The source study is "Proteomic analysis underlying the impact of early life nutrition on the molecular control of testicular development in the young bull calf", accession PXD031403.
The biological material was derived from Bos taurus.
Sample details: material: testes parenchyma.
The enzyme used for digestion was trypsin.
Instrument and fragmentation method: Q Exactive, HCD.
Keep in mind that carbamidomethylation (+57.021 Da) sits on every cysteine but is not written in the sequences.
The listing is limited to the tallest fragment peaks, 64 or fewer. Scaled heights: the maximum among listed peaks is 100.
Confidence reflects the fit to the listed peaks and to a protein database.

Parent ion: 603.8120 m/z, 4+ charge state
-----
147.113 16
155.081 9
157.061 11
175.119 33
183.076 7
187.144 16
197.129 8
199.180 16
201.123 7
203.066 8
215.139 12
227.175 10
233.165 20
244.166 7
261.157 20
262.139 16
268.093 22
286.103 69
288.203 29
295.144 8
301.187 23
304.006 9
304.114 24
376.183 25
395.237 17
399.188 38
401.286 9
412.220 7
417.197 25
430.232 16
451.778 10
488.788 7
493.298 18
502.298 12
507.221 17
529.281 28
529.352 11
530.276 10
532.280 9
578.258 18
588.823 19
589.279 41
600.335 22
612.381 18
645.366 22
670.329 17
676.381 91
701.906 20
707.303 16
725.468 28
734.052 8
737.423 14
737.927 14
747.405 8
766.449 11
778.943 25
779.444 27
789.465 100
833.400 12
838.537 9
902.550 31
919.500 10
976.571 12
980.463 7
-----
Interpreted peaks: y1 147.113, y3 261.157, y4 376.183, y5 507.221, b9++ 532.280, y6 578.258, b10++ 588.823, b11++ 645.366, b12++ 701.906, y7 707.303, b13++ 737.423, b13++ isotope 737.927, b14-H2O++ 778.943, b14-NH3++ 779.444
Possible peptides:
* LADLIERDHLLLATMEAMN(deam)GGK (good, 95%)
Modified residues: deamidation on N19
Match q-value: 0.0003
Source protein: Aldehyde dehydrogenase 1A1 (ALDH1A1, P48644)
Location: 92-113
Species: Bos taurus